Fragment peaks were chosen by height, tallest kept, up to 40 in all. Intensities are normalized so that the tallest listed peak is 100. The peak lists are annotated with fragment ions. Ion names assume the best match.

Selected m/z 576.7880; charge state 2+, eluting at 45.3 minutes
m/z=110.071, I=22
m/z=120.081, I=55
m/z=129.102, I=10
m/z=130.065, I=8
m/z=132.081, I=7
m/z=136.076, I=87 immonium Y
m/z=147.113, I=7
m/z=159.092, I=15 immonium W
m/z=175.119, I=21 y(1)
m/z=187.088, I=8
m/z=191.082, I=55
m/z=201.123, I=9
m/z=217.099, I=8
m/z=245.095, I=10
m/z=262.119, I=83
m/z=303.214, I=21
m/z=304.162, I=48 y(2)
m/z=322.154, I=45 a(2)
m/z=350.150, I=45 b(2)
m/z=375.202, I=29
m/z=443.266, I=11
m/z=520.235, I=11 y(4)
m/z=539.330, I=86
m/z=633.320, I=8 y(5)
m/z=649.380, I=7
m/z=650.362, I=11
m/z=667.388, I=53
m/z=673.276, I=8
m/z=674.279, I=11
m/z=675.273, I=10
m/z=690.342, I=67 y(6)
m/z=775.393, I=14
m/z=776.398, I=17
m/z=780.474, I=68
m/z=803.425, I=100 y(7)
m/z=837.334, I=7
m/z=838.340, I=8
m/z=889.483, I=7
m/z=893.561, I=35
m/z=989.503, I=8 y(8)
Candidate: YWLGLTDER
Probability correct: 99%
Alternative assignments: -
Precursor mass error: +0.3 ppm
Matched intensity: 40%
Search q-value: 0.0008
Cleavage: one end was not made by the enzyme
Order not fixed by the main ion series: T6-D7

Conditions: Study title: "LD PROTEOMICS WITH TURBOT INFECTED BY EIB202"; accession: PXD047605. The biological material was derived from Scophthalmus maximus. Recorded for this sample: material: liver lipid droplets; time: 48 hours post-injection; treatment: PBS injection (control). Enzyme used for proteolysis: trypsin. Instrument: Q Exactive HF, HCD.